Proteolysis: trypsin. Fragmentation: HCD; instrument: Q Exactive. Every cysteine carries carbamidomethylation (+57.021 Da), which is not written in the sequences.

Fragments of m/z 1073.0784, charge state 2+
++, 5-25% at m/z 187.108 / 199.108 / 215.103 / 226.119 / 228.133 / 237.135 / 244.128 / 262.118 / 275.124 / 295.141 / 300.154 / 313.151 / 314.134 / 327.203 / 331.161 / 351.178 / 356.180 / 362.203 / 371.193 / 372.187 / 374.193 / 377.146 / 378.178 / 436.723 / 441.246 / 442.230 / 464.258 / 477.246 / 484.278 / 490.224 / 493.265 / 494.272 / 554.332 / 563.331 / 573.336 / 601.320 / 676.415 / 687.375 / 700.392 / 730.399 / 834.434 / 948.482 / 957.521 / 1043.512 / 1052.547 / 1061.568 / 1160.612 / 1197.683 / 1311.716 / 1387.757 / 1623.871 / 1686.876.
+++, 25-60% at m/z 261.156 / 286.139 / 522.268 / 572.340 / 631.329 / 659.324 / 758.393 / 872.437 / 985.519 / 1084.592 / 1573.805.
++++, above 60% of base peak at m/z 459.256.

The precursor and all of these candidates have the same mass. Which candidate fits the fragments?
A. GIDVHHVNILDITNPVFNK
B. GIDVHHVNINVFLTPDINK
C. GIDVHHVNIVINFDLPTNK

Choose C, GIDVHHVNIVINFDLPTNK.

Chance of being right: 99%
Annotated peaks: 187.108 is internal DV-CO, 199.108 is internal PT, 215.103 is internal DV, 228.133 is internal NI, 237.135 is internal VH, 244.128 is y(2)-NH3, 261.156 is y(2), 262.118 is internal NF, 275.124 is internal HH, 286.139 is b(3), 295.141 is internal PTN-H2O, 313.151 is internal PTN, 327.203 is internal VNI, 351.178 is internal HVN, 362.203 is y(3), 374.193 is internal VHH, 377.146 is internal NFD, 441.246 is y(4)-H2O, 442.230 is y(4)-NH3, 459.256 is y(4), 464.258 is internal HVNI, 493.265 is b(9) 2+, 494.272 is a(5), 522.268 is b(5), 554.332 is y(5)-H2O, 572.340 is y(5), 631.329 is a(6), 659.324 is b(6), 730.399 is a(7), 758.393 is b(7), 834.434 is y(7), 872.437 is b(8), 948.482 is y(8), 957.521 is a(9), 985.519 is b(9), 1061.568 is y(9), 1084.592 is b(10), 1197.683 is b(11), 1311.716 is b(12), 1387.757 is y(12), 1573.805 is b(14), 1623.871 is y(14)